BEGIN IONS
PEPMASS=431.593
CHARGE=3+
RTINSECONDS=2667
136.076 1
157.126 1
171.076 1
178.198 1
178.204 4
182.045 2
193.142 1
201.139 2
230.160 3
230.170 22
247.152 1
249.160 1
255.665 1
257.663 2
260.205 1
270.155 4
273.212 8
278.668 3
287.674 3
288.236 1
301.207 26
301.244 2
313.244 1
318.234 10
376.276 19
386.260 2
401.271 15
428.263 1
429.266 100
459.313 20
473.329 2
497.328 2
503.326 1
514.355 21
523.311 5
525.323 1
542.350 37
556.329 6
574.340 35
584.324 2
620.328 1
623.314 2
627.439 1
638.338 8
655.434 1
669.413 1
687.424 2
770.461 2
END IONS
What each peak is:
230.170 → tag ion
273.212 → a1+
301.207 → b1+
376.276 → y1+
401.271 → a2+
429.266 → b2+
459.313 → y2-CH4SO+
514.355 → a3+
523.311 → y2+
525.323 → b3-NH3+
542.350 → b3+
574.340 → y3-CH4SO+
620.328 → y3-H2O+
627.439 → a4+
638.338 → y3+
655.434 → b4+
687.424 → y4-CH4SO+
770.461 → b5+
Best hit: [TMT6plex]-AQLIDM[Oxidation]K[TMT6plex]
Est. probability: 0.99
Monoisotopic mass: 1291.7576 Da | Share of listed intensity explained: 83% | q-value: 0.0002 | Species: Mus musculus | Neutral mass: 1291.757 Da

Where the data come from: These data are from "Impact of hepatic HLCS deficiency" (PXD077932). The biological source of the sample is Mus musculus. Experimental condition: run type: fraction series; material: liver; genotype: Hlcs floxed; time: 24 h fasted; tmt mix: eGFP-injected control and iCre-injected Hlcs liver knockout; fraction: 6. Enzymatic digestion was performed using trypsin. Note that the data were acquired on Orbitrap Fusion Lumos with HCD fragmentation.